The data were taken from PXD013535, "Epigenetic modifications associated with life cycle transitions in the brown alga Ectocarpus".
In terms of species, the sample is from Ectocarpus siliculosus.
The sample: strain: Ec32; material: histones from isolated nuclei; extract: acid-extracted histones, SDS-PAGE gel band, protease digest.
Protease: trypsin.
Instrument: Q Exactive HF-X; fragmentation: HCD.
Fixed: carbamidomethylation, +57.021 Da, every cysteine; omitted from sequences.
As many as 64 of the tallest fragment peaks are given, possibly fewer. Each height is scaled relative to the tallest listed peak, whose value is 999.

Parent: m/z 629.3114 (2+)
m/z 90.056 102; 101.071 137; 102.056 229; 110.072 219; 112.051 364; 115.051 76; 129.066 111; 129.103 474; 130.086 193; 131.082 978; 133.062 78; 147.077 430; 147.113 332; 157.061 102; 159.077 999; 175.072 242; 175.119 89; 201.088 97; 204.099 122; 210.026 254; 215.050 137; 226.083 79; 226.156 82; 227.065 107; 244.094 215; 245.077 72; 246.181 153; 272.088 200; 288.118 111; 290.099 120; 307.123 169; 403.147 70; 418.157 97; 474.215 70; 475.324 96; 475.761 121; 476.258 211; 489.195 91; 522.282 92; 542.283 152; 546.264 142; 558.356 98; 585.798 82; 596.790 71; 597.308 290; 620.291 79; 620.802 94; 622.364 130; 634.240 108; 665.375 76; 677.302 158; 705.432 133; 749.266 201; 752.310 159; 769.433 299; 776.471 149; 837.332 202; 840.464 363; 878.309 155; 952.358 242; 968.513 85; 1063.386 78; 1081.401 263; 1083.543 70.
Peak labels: {"y1 +K": 147.113, "y2 +V": 246.181, "y4 +TK": 475.324, "y5 +M[+15.9949]": 622.364, "y6 +F": 769.433, "y7 +A": 840.464, "y8 +Q": 968.513, "y9 +D": 1083.543, "y9++": 542.283, "y10++ +S": 585.798, "b2 +SS": 175.072, "b3 +D": 290.099, "b4 +Q": 418.157, "b5 +A": 489.195, "y1-H2O": 129.103, "y1-NH3": 130.086, "y6-CH4SO": 705.432, "y7-CH4SO": 776.471, "y8-H2O++": 475.761, "y8-NH3++": 476.258, "b2-H2O": 157.061, "b3-H2O": 272.088, "a2": 147.077, "parent-CH4SO++": 597.308, "parent-NH3++": 620.802, "Q immonium": 101.071}
Top hit: SSDQAFM[+15.9949]TKVK [confident, 99%]
Elemental formula: C53H88N14O19S; Precursor mass error: +0.9 ppm; Explained intensity: 41%; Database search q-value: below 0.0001; Source protein: Extrinsic protein in photosystem II (Esi_0099_0089, D8LUC2); Location: 108-118; Protein's organism: Ectocarpus siliculosus; Measured neutral mass: 1256.608 Da; Residues the ladder does not order: T8-K9